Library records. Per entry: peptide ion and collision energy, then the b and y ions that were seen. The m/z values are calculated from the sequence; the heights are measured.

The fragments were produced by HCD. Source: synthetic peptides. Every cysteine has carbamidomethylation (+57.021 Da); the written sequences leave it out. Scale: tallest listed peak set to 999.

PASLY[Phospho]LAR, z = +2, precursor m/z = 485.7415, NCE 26
• 169.097:410 (b2)
• 175.119:60 (y1)
• 246.156:30 (y2)
• 256.129:120 (b3)
• 358.181:20 (y5++)
• 359.240:40 (y3)
• 369.213:30 (b4)
• 401.697:60 (y6++)
• 437.215:20 (y7++)
• 602.270:210 (y4)
• 612.243:20 (b5)
• 715.354:160 (y5)
• 725.327:20 (b6)
• 796.364:20 (b7)
• 802.386:999 (y6)
• 873.423:500 (y7)

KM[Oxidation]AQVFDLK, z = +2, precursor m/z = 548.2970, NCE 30
• 147.113:400 (y1)
• 260.197:999 (y2)
• 276.138:70 (b2)
• 347.175:20 (b3)
• 375.224:90 (y3)
• 418.702:20 (b7++)
• 475.233:30 (b4)
• 484.250:20 (y8++)
• 522.292:140 (y4)
• 574.302:110 (b5)
• 621.361:90 (y5)
• 721.370:30 (b6)
• 749.419:70 (y6)
• 820.456:390 (y7)
• 836.397:529 (b7)
• 949.481:90 (b8)
• 967.492:260 (y8)

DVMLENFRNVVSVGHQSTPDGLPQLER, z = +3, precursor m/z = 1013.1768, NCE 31
• 175.119:140 (y1)
• 215.103:120 (b2)
• 304.162:20 (y2)
• 346.143:130 (b3)
• 417.246:20 (y3)
• 459.227:40 (b4)
• 512.775:20 (y9++)
• 560.266:20 (b9++)
• 588.270:10 (b5)
• 609.800:20 (b10++)
• 642.357:340 (y5)
• 670.844:10 (y12++)
• 702.851:10 (b12++)
• 739.373:190 (y13++)
• 755.441:10 (y6)
• 767.884:90 (y14++)
• 812.462:539 (y7)
• 817.418:60 (y15++)
• 849.425:220 (b15++)
• 860.934:70 (y16++)
• 910.469:20 (y17++)
• 913.454:430 (b16++)
• 927.489:60 (y8)
• 956.970:180 (b17++)
• 1005.482:20 (b8)
• 1007.494:709 (b18++)
• 1024.542:999 (y9)
• 1113.534:110 (b20++)
• 1119.525:40 (b9)
• 1125.590:190 (y10)
• 1142.045:20 (b21++)
• 1198.587:100 (b22++)
• 1212.622:509 (y11)
• 1218.594:80 (b10)
• 1225.630:60 (y22++)
• 1290.152:60 (y23++)
• 1317.662:160 (b11)
• 1340.680:180 (y12)
• 1346.694:60 (y24++)
• 1404.694:80 (b12)
• 1477.739:20 (y13)
• 1503.762:170 (b13)
• 1560.784:180 (b14)

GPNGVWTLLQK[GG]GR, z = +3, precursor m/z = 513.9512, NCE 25
• 155.081:100 (b2)
• 175.119:160 (y1)
• 232.140:250 (y2)
• 237.643:30 (y3++)
• 269.124:30 (b3)
• 301.672:90 (y4++)
• 326.146:20 (b4)
• 358.214:310 (y5++)
• 414.756:100 (y6++)
• 425.214:70 (b5)
• 465.280:70 (y7++)
• 474.278:450 (y3)
• 558.320:250 (y8++)
• 602.337:999 (y4)
• 607.854:40 (y9++)
• 611.294:90 (b6)
• 636.365:150 (y10++)
• 654.857:20 (b11++)
• 693.386:190 (y11++)
• 712.341:210 (b7)
• 715.421:539 (y5)
• 825.425:310 (b8)
• 828.505:140 (y6)
• 929.553:80 (y7)
• 938.509:50 (b9)
• 1066.568:10 (b10)
• 1115.632:50 (y8)

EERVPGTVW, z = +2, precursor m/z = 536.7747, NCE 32
• 205.097:989 (y1)
• 304.166:170 (y2)
• 385.196:90 (b7++)
• 415.194:150 (b3)
• 434.730:30 (b8++)
• 514.262:210 (b4)
• 559.287:70 (y5)
• 668.336:110 (b6)
• 769.384:759 (b7)
• 814.457:40 (y7)
• 868.452:999 (b8)

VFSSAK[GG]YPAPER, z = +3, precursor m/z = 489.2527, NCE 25
• 175.119:30 (y1)
• 201.111:20 (y3++)
• 247.144:180 (b2)
• 285.156:220 (y5++)
• 334.176:20 (b3)
• 366.687:30 (y6++)
• 401.214:320 (y3)
• 472.251:100 (y4)
• 487.756:70 (y7++)
• 492.245:20 (b5)
• 523.275:60 (y8++)
• 566.791:50 (y9++)
• 569.304:999 (y5)
• 581.798:20 (b10++)
• 610.307:220 (y10++)
• 683.841:90 (y11++)
• 732.367:240 (y6)
• 734.383:60 (b6)
• 897.446:50 (b7)
• 974.505:20 (y7)
• 1045.542:10 (y8)

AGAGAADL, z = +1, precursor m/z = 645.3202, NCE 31
• 129.066:30 (b2)
• 132.102:20 (y1)
• 200.103:100 (b3)
• 247.129:110 (y2)
• 257.124:290 (b4)
• 318.166:80 (y3)
• 328.162:999 (b5)
• 389.203:90 (y4)
• 399.199:799 (b6)
• 446.225:140 (y5)
• 514.226:609 (b7)
• 517.262:130 (y6)
• 574.283:50 (y7)

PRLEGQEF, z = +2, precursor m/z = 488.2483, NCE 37
• 166.086:999 (y1)
• 248.648:20 (b4++)
• 254.161:340 (b2)
• 277.158:30 (b5++)
• 341.188:40 (b6++)
• 367.245:40 (b3)
• 496.288:280 (b4)
• 553.309:290 (b5)
• 681.368:350 (b6)
• 810.410:70 (b7)

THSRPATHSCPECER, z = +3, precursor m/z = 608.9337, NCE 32
• 175.119:100 (y1)
• 239.114:529 (b2)
• 444.725:340 (b8++)
• 464.192:110 (y3)
• 488.241:380 (b9++)
• 537.708:120 (y8++)
• 568.257:270 (b10++)
• 672.277:120 (y11++)
• 690.288:999 (y5)
• 751.385:100 (b7)
• 793.844:949 (y13++)
• 850.318:509 (y6)
• 888.443:110 (b8)
• 937.350:769 (y7)